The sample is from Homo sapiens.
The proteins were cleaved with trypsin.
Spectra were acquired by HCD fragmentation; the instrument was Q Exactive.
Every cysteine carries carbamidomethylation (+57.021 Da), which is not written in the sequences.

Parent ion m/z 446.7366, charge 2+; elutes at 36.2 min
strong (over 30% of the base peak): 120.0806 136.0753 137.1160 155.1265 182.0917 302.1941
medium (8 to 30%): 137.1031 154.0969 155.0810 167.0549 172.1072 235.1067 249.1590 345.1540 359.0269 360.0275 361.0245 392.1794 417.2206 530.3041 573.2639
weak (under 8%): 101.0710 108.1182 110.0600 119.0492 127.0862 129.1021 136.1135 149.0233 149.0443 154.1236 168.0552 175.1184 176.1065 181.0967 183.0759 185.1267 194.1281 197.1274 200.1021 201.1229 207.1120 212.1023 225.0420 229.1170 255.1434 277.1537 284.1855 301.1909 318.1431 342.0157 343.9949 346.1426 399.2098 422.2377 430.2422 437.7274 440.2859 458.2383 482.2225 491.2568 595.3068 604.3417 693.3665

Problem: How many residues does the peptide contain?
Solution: It has 7 residues.

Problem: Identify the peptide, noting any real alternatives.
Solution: QAYLDFK(+8) [firm]

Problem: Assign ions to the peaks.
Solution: 155.1265 (y1+), 302.1941 (y2+), 417.2206 (y3+), 530.3041 (y4+), 693.3665 (y5+), 200.1021 (b2+), 137.1160 (y1-H2O+), 284.1855 (y2-H2O+), 399.2098 (y3-H2O+), 182.0917 (b2-H2O+), 183.0759 (b2-NH3+), 345.1540 (b3-H2O+), 458.2383 (b4-H2O+), 573.2639 (b5-H2O+), 101.0710 (a1+), 172.1072 (a2+), 437.7274 (parent-H2O++), 201.1229 (int. LD-CO), 207.1120 (int. AY-CO), 229.1170 (int. LD), 235.1067 (int. AY), 249.1590 (int. YL-CO), 277.1537 (int. YL), 392.1794 (int. YLD), 120.0806 (immonium F), 136.0753 (immonium Y)

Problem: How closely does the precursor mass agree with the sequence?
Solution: Theoretical m/z 446.7364; mass error +0.5 ppm.

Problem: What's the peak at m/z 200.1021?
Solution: It is b2+ at m/z 200.1021: the first 2 residues (QA), charge 1+.

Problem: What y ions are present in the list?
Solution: y1, y2, y3, y4 and y5.

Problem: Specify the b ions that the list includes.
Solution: b2.